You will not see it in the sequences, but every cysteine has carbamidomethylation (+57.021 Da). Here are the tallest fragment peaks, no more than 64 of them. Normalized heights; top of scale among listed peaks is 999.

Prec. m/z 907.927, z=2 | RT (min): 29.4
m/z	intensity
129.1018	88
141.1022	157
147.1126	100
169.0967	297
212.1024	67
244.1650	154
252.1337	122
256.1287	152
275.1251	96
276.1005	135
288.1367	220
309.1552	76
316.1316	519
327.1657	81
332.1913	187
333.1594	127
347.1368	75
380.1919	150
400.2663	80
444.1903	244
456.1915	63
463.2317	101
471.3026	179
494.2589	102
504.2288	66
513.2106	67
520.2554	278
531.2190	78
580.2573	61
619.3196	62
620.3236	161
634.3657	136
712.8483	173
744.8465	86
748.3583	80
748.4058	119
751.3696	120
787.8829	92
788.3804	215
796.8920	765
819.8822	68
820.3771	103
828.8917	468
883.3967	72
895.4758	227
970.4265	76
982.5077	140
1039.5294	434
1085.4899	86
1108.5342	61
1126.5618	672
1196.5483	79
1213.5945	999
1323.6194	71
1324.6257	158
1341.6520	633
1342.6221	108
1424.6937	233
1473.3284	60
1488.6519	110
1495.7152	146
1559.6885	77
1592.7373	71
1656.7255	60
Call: SAPAM[Oxidation]QSSGSFNYARPK, probability 0.99
Chemical formula: C77H119N23O26S; Monoisotopic mass: 1813.8417 Da; Matched intensity: 70%; Bonds covered: 15 of 16; From protein: Palladin (PALLD, Q8WX93); Position in protein: 719-735; Organism: Homo sapiens; Stretches of unproven order: S1-A2
Fragment assignments: {"1213.5945": "y11", "796.8920": "y15-64^2", "1126.5618": "y10", "1341.6520": "y12", "316.1316": "internal PAM[Oxidation]", "828.8917": "y15^2", "1039.5294": "y9", "169.0967": "internal AP", "444.1903": "internal PAM[Oxidation]Q", "1424.6937": "y13-64", "895.4758": "y7", "471.3026": "y4", "712.8483": "y13-64^2", "1324.6257": "y12-17", "141.1022": "internal AP-28", "244.1650": "y2", "256.1287": "b3", "982.5077": "y8", "634.3657": "y5", "276.1005": "internal M[Oxidation]Q", "748.4058": "y6", "820.3771": "y15-17^2", "147.1126": "y1", "129.1018": "y1-18", "744.8465": "y13^2", "327.1657": "b4", "400.2663": "y3", "531.2190": "internal PAM[Oxidation]QS", "309.1552": "b4-18", "347.1368": "internal AM[Oxidation]Q", "819.8822": "y15-18^2", "456.1915": "b5-18"}

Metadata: Sample species: Homo sapiens. The peptides result from digestion with trypsin. The experiment used HCD for fragmentation.